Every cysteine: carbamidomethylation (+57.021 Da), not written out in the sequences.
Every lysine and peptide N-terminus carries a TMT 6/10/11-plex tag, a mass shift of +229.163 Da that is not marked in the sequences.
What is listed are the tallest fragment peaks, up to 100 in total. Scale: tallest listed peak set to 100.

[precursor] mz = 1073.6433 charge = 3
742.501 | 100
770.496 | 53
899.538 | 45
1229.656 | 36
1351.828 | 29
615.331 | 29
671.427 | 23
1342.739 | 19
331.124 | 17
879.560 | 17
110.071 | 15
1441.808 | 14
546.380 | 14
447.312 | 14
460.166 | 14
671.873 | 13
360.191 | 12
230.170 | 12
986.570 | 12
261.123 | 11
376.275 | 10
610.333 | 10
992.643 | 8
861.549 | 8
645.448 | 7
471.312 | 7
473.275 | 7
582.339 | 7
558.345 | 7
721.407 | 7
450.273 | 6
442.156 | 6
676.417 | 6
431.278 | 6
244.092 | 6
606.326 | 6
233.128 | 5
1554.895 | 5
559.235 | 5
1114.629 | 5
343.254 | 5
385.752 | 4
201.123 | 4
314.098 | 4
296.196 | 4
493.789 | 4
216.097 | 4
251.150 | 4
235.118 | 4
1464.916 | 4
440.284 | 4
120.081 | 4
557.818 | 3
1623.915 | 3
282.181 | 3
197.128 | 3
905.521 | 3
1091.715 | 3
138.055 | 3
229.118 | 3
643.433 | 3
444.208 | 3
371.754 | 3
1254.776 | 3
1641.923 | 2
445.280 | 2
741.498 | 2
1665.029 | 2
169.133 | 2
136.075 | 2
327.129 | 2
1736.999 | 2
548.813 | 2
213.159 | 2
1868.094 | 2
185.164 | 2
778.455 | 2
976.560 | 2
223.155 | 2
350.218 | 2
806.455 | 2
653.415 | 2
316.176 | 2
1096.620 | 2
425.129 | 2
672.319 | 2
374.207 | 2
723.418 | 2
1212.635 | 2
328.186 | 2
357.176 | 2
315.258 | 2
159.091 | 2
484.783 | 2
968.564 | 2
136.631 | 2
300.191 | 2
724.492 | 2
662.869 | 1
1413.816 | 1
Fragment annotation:
y5: 742.501
b5: 770.496
b6: 899.538
b9: 1229.656
y10: 1351.828
b4: 671.427
b10: 1342.739
internal SQD: 331.124
y6: 879.560
imm(H): 110.071
b11: 1441.808
y3: 546.380
y2: 447.312
internal ESQD: 460.166
internal PYV: 360.191
whole tag: 230.170
b7: 986.570
internal PY: 261.123
y1: 376.275
internal PYVLH: 610.333
y7: 992.643
y4: 645.448
b2: 471.312
internal LPYV: 473.275
b3: 558.345
y10^2: 676.417
internal QD: 244.092
internal PY-28: 233.128
b12: 1554.895
b8: 1114.629
b1: 343.254
internal SL: 201.123
internal PVV: 296.196
internal QS: 216.097
internal LH: 251.150
internal HP: 235.118
y11: 1464.916
y6^2: 440.284
b13-18: 1623.915
internal SLV-18: 282.181
internal PV: 197.128
y8: 1091.715
internal VE: 229.118
a4: 643.433
internal VESQ: 444.208
y5^2: 371.754
y9: 1254.776
b13: 1641.923
y13: 1665.029
internal PV-28: 169.133
imm(Y): 136.075
b14-18: 1736.999
internal LV: 213.159
b15: 1868.094
internal LV-28: 185.164
internal LH-28: 223.155
internal VLH: 350.218
b4-18: 653.415
b8-18: 1096.620
internal LPY: 374.207
b9-17: 1212.635
internal DLV: 328.186
internal QDL: 357.176
a1: 315.258
b7-18: 968.564
internal SLV: 300.191
b24-17^2: 1413.816
Top candidate: LQSLVESQDLVISLLPYVLHPVVAK, probability 99%
Calculated monoisotopic mass: 3217.9096 Da
Error: -0.5 ppm
Matched intensity: 81%
Backbone bonds with an ion: 24 of 24
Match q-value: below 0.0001
Taxon: Mus musculus
Observed mass: 3217.908 Da

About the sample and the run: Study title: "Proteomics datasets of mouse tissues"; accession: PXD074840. Organism(s): Mus musculus. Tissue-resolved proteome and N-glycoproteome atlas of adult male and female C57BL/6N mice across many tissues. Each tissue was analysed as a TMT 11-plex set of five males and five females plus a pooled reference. Experimental condition: strain: C57BL/6N; sex: male and female mixed in TMT set. For digestion, trypsin was used. Recorded with HCD fragmentation (instrument: Orbitrap Exploris 240).